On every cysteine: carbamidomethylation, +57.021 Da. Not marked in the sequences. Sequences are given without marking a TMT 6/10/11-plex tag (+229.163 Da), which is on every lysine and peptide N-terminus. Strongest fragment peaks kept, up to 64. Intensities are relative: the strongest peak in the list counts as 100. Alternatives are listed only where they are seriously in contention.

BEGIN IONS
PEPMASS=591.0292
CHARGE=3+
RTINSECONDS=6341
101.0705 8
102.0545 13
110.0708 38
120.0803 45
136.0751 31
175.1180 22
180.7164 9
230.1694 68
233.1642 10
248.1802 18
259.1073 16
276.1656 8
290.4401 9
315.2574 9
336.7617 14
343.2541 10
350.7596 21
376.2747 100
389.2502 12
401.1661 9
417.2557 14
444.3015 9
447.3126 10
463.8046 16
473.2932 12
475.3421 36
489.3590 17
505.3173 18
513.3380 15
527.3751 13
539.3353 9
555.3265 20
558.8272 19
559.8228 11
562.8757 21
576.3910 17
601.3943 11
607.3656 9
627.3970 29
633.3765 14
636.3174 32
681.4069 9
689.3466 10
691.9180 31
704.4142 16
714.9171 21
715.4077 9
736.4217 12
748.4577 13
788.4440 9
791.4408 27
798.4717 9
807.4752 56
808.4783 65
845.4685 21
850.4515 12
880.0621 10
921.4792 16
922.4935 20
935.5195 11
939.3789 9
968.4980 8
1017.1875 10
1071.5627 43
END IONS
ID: LKPEVVEELTR - 99%
PTMs: only the fixed ones; Theoretical neutral mass: 1770.0657 Da; Cleavages seen: 9 of 10; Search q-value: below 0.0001; Organism: Felis catus; Residues whose order the peaks leave open: P3-E4
Assigned peaks: 102.0545 = imm. E, 175.1180 = y1, 230.1694 = cleaved tag, 276.1656 = y2, 315.2574 = a1, 343.2541 = b1, 350.7596 = b2(2+), 389.2502 = y3, 463.8046 = b4(2+), 513.3380 = b5(2+), 562.8757 = b6(2+), 627.3970 = b7(2+), 691.9180 = b8(2+), 714.9171 = y10(2+), 748.4577 = b9(2+), 845.4685 = y7, 1071.5627 = y9

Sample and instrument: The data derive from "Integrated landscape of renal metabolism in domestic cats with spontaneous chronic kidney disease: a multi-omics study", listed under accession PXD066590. The sample was prepared from Felis catus. Recorded for this sample: material: kidney cortex. The protease here was trypsin. Instrument: Orbitrap Fusion Lumos.